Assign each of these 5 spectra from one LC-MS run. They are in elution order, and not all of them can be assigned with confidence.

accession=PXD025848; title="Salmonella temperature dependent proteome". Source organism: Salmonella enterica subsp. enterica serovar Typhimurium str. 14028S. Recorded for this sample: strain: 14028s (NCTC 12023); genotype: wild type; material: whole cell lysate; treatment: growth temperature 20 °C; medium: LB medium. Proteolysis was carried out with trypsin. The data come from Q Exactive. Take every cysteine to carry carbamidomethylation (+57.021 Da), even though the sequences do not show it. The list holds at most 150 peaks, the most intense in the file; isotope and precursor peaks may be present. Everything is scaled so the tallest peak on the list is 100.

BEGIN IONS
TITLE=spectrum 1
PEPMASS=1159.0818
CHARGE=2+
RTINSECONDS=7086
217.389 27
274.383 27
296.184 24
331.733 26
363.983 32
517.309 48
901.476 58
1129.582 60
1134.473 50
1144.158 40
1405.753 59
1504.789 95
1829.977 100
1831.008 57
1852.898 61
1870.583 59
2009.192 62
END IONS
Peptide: SN(deam)GVEPEVVLYLDTPADAATVR (90%)
Mods: deamidation on N2
Backbone bonds with an ion: 6 of 21
Ion assignments:
- y17, 1829.977
- y14, 1504.789
- y11, 1129.582
- y13, 1405.753
- y9, 901.476
- y5, 517.309

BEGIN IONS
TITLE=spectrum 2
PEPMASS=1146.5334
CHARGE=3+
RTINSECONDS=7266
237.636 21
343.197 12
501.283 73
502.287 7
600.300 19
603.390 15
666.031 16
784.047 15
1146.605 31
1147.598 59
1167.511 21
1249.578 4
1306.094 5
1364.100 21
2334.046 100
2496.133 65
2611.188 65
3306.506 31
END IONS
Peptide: GAITAGELDIYPEYTGN(deam)GAFFFKDENDPAWK (55%)
Ion assignments:
- y20, 2334.046
- y4, 501.283
- y20 2+, 1167.511
- b7, 600.300
- b4, 343.197
- y4 13C, 502.287
- y10, 1249.578

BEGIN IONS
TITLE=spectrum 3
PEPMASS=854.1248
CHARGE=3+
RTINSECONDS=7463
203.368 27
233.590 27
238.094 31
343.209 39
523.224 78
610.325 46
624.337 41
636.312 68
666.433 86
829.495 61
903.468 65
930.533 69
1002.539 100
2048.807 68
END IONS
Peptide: (carb)-GHLGDLPGLVVNADGTATYPLLAPR (35%)
Ion assignments:
- b10, 1002.539
- y6, 666.433
- b5, 523.224
- y8, 930.533
- b6, 636.312
- b9, 903.468
- y7, 829.495
- y3, 343.209
- b2, 238.094

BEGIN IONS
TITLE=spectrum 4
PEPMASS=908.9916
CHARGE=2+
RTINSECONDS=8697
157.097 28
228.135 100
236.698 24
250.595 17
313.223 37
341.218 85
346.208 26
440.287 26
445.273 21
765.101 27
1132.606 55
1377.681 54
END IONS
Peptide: (carb)-IAIVNMGNLFQQVAQK (40%)
Ion assignments:
- b2, 228.135
- b3, 341.218
- y10, 1132.606
- y12, 1377.681
- a3, 313.223
- b1, 157.097
- y3, 346.208
- b4, 440.287
- y4, 445.273

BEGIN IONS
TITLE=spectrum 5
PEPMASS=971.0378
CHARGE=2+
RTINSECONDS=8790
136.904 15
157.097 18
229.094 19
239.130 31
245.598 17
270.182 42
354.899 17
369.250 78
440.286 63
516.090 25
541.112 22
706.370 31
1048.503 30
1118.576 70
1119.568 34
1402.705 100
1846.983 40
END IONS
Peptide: (carb)-ILVAVGNIAGISSVDDQVK (40%)
Ion assignments:
- y14, 1402.705
- b3, 369.250
- y11, 1118.576
- b4, 440.286
- b2, 270.182
- b1, 157.097